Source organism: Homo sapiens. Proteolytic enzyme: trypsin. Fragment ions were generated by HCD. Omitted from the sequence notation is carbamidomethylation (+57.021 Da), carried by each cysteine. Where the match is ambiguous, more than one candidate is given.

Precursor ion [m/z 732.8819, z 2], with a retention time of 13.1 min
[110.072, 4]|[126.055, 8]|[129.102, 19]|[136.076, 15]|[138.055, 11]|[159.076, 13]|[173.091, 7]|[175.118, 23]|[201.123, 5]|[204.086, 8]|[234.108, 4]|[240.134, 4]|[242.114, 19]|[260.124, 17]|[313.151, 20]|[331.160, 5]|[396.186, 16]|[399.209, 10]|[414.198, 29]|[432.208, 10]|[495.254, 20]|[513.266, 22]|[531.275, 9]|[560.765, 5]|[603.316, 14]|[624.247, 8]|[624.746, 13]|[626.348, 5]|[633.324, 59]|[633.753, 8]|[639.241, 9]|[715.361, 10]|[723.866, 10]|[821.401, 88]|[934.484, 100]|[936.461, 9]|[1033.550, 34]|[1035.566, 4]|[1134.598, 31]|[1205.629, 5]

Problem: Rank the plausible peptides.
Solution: TGTATVLSTPHSHR (0.99)

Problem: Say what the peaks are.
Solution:
y(1) +R 175.12
y(3) +SH 399.21
y(5) +PH 633.32
y(7) +ST 821.40
y(8) +L 934.48
y(9) +V 1033.55
y(10) +T 1134.60
y(11) +A 1205.63
y(11)^2 603.32
b(2) +TG 159.08
b(3) +T 260.12
b(4) +A 331.16
b(5) +T 432.21
b(6) +V 531.28
b(3)-18 242.11
b(4)-18 313.15
b(5)-18 414.20
b(6)-18 513.27
b(7)-18 626.35
precursor-18^2 723.87
internal TA 173.09
internal TV 201.12
immonium H 110.07